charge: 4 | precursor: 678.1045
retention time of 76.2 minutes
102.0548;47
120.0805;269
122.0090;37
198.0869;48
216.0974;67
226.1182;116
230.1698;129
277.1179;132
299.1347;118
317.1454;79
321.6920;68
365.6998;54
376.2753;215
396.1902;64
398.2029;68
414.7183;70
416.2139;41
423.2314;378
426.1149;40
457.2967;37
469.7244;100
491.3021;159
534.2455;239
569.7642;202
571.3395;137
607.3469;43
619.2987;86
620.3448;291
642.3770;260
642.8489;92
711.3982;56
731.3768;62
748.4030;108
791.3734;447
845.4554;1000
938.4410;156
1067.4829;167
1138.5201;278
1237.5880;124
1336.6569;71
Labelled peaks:
102.0548: E immonium
120.0805: F immonium
198.0869: internal TN-H2O
216.0974: internal TN
226.1182: internal PQ
230.1698: tag ion
277.1179: internal FE
299.1347: internal TNT-H2O
317.1454: internal TNT
365.6998: y4-H2O++
376.2753: y1
414.7183: y5-NH3++
416.2139: internal VTNT
423.2314: y5++
426.1149: internal C(mmts)FE
457.2967: b2
491.3021: y2
571.3395: b3
620.3448: y3
642.3770: b4
731.3768: y4-NH3
748.4030: y4
791.3734: b5
845.4554: y5
938.4410: b6
1067.4829: b7
1138.5201: b8
1237.5880: b9
1336.6569: b10
Proposed peptide: (tmt)-INNAC(mmts)FEAVVVTNTIPQEDK(tmt)
Assignment confidence: firm
Competing matches: nothing close
Molecular formula: C112[13C]8H195N27[15N]2O37S2; Calculated mass: 2708.3919 Da; Bond coverage: 14 of 19

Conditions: The sample is from Mus musculus. Recorded for this sample: strain: C57BL/6J; material: quadriceps muscle; extract: TiO2 phosphopeptide enrichment (acetyl-lysine flow-through); sex: female; mixed groups: young, aged, aged + Corylin, pooled reference. The digesting enzyme was trypsin. Measured on Orbitrap Fusion Lumos.